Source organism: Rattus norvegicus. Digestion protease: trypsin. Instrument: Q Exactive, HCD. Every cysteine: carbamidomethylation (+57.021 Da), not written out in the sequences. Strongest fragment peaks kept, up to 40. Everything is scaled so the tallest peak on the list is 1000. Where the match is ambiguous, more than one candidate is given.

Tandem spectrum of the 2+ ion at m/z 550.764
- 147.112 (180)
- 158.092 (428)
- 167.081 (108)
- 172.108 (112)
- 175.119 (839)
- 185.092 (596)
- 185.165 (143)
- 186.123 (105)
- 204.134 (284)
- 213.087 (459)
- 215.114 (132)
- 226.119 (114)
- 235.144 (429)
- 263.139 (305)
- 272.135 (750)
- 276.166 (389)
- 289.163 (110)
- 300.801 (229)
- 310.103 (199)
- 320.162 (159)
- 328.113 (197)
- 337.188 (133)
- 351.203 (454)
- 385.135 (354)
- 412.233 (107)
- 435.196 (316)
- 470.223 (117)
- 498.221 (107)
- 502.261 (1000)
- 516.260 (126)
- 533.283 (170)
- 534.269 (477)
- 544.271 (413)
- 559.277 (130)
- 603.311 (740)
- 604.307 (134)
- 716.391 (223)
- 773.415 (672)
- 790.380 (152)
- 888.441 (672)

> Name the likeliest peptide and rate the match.
DPN[+0.9840]GLTPETR (0.99)

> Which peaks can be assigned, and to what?
y1 at 175.119, y2 at 276.166, y4 at 502.261, y5 at 603.311, y6 at 716.391, y7 at 773.415, y8 at 888.441, b2 at 213.087, b3 at 328.113, b4 at 385.135, b5 at 498.221, y1-NH3 at 158.092, b3-H2O at 310.103, a2 at 185.092, a5 at 470.223

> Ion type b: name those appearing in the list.
b2, b3, b4 and b5.